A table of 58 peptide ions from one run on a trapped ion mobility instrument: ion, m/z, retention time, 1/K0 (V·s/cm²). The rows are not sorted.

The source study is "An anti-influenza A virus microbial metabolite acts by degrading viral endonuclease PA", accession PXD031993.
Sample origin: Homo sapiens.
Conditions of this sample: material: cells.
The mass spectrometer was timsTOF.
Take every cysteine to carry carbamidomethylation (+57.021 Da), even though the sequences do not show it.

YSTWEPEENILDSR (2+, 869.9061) RT 55.1 min; 1/K0 = 1.091
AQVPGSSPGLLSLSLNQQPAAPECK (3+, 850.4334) RT 61.5 min; 1/K0 = 0.977
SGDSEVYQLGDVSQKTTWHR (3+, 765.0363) RT 36.1 min; 1/K0 = 1.005
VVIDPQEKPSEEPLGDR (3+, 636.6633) RT 29.6 min; 1/K0 = 0.869
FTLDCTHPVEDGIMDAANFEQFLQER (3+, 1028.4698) RT 83.3 min; 1/K0 = 1.065
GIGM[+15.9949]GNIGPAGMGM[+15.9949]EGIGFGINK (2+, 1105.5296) RT 59.8 min; 1/K0 = 1.235
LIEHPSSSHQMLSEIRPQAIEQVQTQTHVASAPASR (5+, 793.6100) RT 41.0 min; 1/K0 = 1.039
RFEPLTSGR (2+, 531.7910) RT 16.0 min; 1/K0 = 0.880
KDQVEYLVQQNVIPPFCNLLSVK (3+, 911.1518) RT 81.2 min; 1/K0 = 0.982
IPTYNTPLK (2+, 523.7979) RT 30.5 min; 1/K0 = 0.866
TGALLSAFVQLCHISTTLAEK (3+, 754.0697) RT 83.8 min; 1/K0 = 0.990
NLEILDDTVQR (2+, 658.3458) RT 47.1 min; 1/K0 = 0.967
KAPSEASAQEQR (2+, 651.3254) RT 6.6 min; 1/K0 = 0.937
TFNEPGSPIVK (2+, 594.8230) RT 29.9 min; 1/K0 = 0.908
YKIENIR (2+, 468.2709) RT 14.5 min; 1/K0 = 0.847
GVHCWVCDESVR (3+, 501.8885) RT 23.5 min; 1/K0 = 0.815
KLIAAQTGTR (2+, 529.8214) RT 8.3 min; 1/K0 = 0.862
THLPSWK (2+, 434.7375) RT 19.9 min; 1/K0 = 0.795
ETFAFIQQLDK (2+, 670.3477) RT 63.2 min; 1/K0 = 0.968
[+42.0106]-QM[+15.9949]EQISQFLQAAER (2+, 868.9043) RT 42.3 min; 1/K0 = 1.074
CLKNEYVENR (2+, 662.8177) RT 9.8 min; 1/K0 = 0.968
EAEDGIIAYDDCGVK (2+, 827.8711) RT 37.5 min; 1/K0 = 1.077
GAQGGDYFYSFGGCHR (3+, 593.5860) RT 38.6 min; 1/K0 = 0.890
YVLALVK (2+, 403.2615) RT 44.6 min; 1/K0 = 0.781
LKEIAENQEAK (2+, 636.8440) RT 7.9 min; 1/K0 = 0.979
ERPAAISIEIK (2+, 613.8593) RT 33.0 min; 1/K0 = 0.947
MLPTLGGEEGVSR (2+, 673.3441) RT 38.9 min; 1/K0 = 0.969
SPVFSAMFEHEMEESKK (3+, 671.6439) RT 48.3 min; 1/K0 = 0.929
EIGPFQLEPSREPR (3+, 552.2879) RT 43.0 min; 1/K0 = 0.848
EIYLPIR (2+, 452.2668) RT 50.3 min; 1/K0 = 0.813
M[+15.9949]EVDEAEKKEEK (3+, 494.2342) RT 6.7 min; 1/K0 = 0.785
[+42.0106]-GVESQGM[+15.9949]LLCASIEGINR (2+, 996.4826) RT 51.9 min; 1/K0 = 1.173
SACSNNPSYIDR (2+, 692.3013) RT 13.0 min; 1/K0 = 0.967
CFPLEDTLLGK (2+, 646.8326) RT 67.2 min; 1/K0 = 0.957
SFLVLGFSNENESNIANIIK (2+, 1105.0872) RT 82.6 min; 1/K0 = 1.278
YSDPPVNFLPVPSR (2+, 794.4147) RT 63.7 min; 1/K0 = 1.057
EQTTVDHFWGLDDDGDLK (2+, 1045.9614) RT 55.4 min; 1/K0 = 1.193
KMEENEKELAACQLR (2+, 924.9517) RT 17.1 min; 1/K0 = 1.153
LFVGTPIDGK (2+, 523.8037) RT 41.4 min; 1/K0 = 0.868
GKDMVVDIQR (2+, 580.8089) RT 20.7 min; 1/K0 = 0.907
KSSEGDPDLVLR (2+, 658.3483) RT 22.8 min; 1/K0 = 0.982
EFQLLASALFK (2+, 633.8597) RT 80.8 min; 1/K0 = 0.957
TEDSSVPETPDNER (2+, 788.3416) RT 12.2 min; 1/K0 = 1.002
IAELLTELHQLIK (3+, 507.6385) RT 78.1 min; 1/K0 = 0.835
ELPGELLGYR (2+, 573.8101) RT 54.0 min; 1/K0 = 0.891
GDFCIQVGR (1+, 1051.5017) RT 35.7 min; 1/K0 = 1.214
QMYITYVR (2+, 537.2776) RT 37.2 min; 1/K0 = 0.902
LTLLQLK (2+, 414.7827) RT 51.3 min; 1/K0 = 0.802
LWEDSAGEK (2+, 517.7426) RT 17.1 min; 1/K0 = 0.851
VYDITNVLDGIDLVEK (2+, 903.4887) RT 83.3 min; 1/K0 = 1.145
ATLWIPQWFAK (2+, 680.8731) RT 82.0 min; 1/K0 = 0.978
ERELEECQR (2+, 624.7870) RT 7.2 min; 1/K0 = 0.907
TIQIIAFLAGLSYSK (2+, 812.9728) RT 78.7 min; 1/K0 = 1.133
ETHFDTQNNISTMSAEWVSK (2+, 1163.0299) RT 49.5 min; 1/K0 = 1.271
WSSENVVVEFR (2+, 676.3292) RT 51.9 min; 1/K0 = 0.968
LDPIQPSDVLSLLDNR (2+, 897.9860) RT 84.4 min; 1/K0 = 1.152
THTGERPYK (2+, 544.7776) RT 4.3 min; 1/K0 = 0.849
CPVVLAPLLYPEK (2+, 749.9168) RT 71.3 min; 1/K0 = 1.004